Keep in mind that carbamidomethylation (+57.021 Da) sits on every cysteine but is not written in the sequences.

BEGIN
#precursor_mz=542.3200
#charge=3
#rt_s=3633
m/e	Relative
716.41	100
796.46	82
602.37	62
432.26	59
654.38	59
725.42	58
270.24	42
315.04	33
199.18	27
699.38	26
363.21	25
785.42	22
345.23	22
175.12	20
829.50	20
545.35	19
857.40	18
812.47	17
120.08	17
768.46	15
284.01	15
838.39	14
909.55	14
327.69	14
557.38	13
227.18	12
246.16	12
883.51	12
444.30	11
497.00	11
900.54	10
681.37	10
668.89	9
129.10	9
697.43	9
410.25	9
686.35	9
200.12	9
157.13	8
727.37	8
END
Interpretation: [+43.0058]-RPLMLAALNGLSVAR (99%)
PTMs: carbamylation on the N-terminus
Formula: C70H125N23O19S
Calculated monoisotopic mass: 1623.9243 Da
Error: +8.5 ppm
Source protein: Tyrosine-protein phosphatase non-receptor type 14 (PTPN14, Q15678)
Order taken from the database: P2-L3, M4-L5
Annotated peaks:
* 175.12 = y1
* 200.12 = b1
* 246.16 = y2
* 327.69 = b5^2+
* 345.23 = y3
* 363.21 = b6^2+
* 410.25 = b3
* 432.26 = y4
* 545.35 = y5
* 602.37 = y6
* 654.38 = b5
* 699.38 = y7-NH3
* 716.41 = y7
* 725.42 = b6
* 768.46 = a7
* 796.46 = b7
* 812.47 = y8-NH3
* 829.50 = y8
* 883.51 = y9-NH3
* 900.54 = y9
* 909.55 = b8

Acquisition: Species: Homo sapiens. Cleavage enzyme: trypsin. The fragmentation method was HCD.